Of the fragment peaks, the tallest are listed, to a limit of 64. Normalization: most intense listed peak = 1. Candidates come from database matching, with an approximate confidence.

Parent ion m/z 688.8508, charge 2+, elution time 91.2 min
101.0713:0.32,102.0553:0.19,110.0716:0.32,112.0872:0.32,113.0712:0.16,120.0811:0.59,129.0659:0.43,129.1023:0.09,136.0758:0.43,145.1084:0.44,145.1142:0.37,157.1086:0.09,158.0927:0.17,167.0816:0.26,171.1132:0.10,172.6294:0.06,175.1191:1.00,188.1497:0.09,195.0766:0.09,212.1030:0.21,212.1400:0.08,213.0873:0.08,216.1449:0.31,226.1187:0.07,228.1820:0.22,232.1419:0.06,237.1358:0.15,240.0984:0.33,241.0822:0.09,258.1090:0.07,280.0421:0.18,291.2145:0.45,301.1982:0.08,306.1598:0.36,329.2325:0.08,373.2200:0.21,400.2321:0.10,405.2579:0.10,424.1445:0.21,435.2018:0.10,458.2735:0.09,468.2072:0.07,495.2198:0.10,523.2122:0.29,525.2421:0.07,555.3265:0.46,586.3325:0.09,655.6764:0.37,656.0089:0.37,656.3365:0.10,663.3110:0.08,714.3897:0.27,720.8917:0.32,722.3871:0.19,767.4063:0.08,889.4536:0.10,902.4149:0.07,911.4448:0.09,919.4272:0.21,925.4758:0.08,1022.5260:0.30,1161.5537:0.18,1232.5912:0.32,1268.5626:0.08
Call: (itraq4)-ALEQQVEEMR
Probability: 99%
Could also be: none in contention
Mods: an iTRAQ 4-plex tag on the N-terminus
Precursor mass error: -1.2 ppm
Bond coverage: 8 of 9
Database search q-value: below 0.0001
Protein: Myosin-10 (Myh10, Q61879)
Residues: 1536-1545
Observed mass: 1375.687 Da
Order not fixed by the main ion series: V6-E7
Explained peaks: 101.0713 -> imm Q, 102.0553 -> imm E, 112.0872 -> imm R-NH3, 145.1084 -> tag ion, 157.1086 -> y1-H2O, 158.0927 -> y1-NH3, 175.1191 -> y1, 188.1497 -> a1, 216.1449 -> b1, 306.1598 -> y2, 329.2325 -> b2, 435.2018 -> y3, 458.2735 -> b3, 586.3325 -> b4, 663.3110 -> y5, 714.3897 -> b5, 919.4272 -> y7, 925.4758 -> b7-NH3, 1161.5537 -> y9

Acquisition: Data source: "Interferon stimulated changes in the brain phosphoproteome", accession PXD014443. The sample originates from Mus musculus. Conditions of this sample: material: primary astrocytes; extract: singly phosphorylated peptides; fraction: 2. Peptides were generated by digestion with trypsin. Measured on Q Exactive.